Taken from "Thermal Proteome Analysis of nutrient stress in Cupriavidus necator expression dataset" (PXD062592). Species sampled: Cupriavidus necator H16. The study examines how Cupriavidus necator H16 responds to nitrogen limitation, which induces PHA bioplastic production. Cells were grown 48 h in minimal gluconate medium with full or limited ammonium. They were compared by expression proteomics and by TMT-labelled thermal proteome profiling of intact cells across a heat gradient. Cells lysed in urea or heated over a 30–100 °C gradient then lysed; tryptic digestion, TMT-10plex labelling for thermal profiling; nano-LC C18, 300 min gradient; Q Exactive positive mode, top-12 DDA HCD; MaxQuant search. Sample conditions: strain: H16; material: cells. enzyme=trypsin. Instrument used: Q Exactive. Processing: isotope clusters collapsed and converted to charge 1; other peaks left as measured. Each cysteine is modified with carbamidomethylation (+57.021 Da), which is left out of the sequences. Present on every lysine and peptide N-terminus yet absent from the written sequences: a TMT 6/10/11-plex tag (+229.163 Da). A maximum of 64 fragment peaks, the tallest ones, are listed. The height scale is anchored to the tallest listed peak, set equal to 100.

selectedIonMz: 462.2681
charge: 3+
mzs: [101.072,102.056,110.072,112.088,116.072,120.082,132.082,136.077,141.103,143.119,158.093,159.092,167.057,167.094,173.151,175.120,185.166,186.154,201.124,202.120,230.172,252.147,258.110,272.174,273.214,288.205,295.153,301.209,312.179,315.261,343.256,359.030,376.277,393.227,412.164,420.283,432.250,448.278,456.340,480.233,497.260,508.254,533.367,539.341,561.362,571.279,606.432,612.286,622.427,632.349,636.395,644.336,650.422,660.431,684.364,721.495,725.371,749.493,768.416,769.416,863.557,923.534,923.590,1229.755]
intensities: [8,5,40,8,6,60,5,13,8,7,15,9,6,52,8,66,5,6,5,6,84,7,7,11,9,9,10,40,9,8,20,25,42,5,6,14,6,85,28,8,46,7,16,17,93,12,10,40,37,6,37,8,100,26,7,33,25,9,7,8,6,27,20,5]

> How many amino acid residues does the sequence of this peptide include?
The peptide has 10 residues.

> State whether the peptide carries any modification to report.
None.

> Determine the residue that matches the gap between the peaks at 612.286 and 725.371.
The gap comes to 113.085. The residue that fits is leucine or isoleucine (L/I), residue mass 113.084.

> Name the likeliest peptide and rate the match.
AFLVLDGQHR, probability 99%

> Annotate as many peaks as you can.
* 175.120 = y1+ +R
* 312.179 = y2+ +H
* 497.260 = y4+ +GQ
* 612.286 = y5+ +D
* 725.371 = y6+ +L
* 301.209 = b1+ +A
* 448.278 = b2+ +F
* 561.362 = b3+ +L
* 660.431 = b4+ +V
* 158.093 = y1-NH3+
* 295.153 = y2-NH3+
* 480.233 = y4-NH3+
* 273.214 = a1+
* 420.283 = a2+
* 533.367 = a3+
* 101.072 = imm(Q)
* 110.072 = imm(H)
* 112.088 = imm(R-NH3)
* 120.082 = imm(F)
* 230.172 = whole tag

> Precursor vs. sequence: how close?
Since the calculated m/z is 462.2681, the error works out to -0.1 ppm.

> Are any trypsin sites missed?
There are none.

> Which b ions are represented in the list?
b1, b2, b3 and b4.

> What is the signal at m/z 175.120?
What appears at m/z 175.120 is y1+, namely the last residue (R), charge 1+.